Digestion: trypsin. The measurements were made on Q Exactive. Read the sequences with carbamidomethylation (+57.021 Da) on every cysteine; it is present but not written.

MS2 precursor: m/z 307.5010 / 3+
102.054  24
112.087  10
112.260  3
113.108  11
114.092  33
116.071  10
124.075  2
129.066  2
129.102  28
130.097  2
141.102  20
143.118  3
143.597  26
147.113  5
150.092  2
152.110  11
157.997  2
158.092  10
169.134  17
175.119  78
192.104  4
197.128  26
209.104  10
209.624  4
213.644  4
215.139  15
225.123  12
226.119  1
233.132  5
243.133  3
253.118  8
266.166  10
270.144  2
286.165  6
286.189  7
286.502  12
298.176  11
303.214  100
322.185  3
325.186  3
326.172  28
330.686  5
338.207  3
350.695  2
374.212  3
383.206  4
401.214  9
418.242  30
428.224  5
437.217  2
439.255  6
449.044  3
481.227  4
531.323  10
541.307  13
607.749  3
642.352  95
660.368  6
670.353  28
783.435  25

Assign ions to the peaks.
ion	m/z
immonium E	102.054
immonium R-NH3	112.087
y(2)-NH3²⁺	143.597
y(2)²⁺	152.110
y(1)-NH3	158.092
y(1)	175.119
b(2)-CH4SO	197.128
y(3)²⁺	209.624
int(IE-CO)	215.139
int(IE-H2O)	225.123
a(2)	233.132
int(IE)	243.133
y(4)²⁺	266.166
y(2)-NH3	286.189
y(2)	303.214
b(3)-CH4SO	326.172
y(5)²⁺	330.686
y(3)-NH3	401.214
y(3)	418.242
b(4)-CH4SO	439.255
y(4)	531.323
y(5)-H2O	642.352
y(5)	660.368

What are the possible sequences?
M[+15.9949]IELDKR, high